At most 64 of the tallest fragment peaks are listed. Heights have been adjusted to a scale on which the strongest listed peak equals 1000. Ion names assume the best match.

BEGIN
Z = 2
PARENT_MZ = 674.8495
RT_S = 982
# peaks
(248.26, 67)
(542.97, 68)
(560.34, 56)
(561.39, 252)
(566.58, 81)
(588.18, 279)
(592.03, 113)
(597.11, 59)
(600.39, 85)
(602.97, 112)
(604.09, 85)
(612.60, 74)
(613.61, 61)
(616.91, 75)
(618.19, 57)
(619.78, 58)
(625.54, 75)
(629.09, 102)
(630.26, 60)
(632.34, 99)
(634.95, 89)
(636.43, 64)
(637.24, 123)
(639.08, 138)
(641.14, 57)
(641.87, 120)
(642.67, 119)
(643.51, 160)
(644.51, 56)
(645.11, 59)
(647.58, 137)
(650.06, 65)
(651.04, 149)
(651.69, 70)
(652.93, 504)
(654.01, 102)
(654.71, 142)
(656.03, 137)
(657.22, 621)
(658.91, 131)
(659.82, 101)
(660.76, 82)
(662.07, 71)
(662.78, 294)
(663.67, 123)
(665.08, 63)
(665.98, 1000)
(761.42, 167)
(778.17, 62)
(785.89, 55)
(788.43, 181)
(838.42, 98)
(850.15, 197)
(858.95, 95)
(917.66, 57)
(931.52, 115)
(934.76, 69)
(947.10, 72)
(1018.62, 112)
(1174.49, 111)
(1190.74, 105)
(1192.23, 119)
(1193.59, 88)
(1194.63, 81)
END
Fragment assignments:
561.39,b3
632.34,b4
665.98,prec-H2O++
761.42,b5
788.43,y6
931.52,b6
1018.62,y8
1174.49,b8
Match: [+229.1629]-TTEAEK[+42.0106]NER
Posterior probability: 99%
Next best: -
Modified residues: a TMT 6/10/11-plex tag on the N-terminus and acetylation on K6
Formula: C52[13C]4H94N15[15N]O22
Calculated mass: 1347.6833 Da
Bond coverage: 6 of 8
Measured neutral mass: 1347.684 Da

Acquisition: Sample origin: Homo sapiens. Conditions of this sample: material: cells; health: high grade serous ovarian cancer; extract: acetyl-lysine peptide enrichment (acetylome); multiplexed conditions: cell line pairs (platinum-sensitive and resistant), carboplatin 8 h, 24 h or vehicle, plus bridge channel. Proteolysis: trypsin. Fragmentation by CID; spectra measured on Orbitrap Fusion. The fragment scans are low resolution (about ±0.5 m/z).